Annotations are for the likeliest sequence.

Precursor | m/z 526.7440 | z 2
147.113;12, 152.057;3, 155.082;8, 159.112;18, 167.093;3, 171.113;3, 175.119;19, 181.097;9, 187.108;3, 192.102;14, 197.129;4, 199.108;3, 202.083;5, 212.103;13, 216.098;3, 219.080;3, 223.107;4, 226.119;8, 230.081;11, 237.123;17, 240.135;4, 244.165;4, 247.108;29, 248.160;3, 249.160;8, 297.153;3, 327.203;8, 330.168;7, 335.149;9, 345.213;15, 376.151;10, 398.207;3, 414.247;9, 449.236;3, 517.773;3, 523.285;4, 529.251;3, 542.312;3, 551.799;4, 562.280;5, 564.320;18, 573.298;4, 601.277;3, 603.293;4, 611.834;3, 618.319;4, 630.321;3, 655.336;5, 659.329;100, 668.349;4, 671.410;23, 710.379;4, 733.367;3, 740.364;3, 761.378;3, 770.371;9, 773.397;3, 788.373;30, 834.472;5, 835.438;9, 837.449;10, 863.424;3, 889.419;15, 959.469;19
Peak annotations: 175.119 y1; 212.103 internal-PN; 237.123 a2; 247.108 b2-H2O; 330.168 y5²⁺; 335.149 y2; 376.151 b3-H2O; 562.280 y4; 659.329 y5; 788.373 y6; 889.419 y7
Possible sequences:
1. YTQ(+0.98)PNIC(+57.02)R (0.99)
PTMs: deamidation on Q3 and carbamidomethylation on C7; Precursor mass error: -2.1 ppm; Matched intensity: 43%; Source protein: DNA replication licensing factor MCM6 (MCM6, Q14566); Measured neutral mass: 1051.473 Da; Order not fixed by the main ion series: N5-I6

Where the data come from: Sample source (organism): Homo sapiens. Sample details: strain: NB4; material: cells; medium: RPMI-1640; method: label-free nanoLC-MS/MS, Q Exactive, Top10 HCD. The protein sample was treated with trypsin for digestion. MS/MS fragmentation: HCD.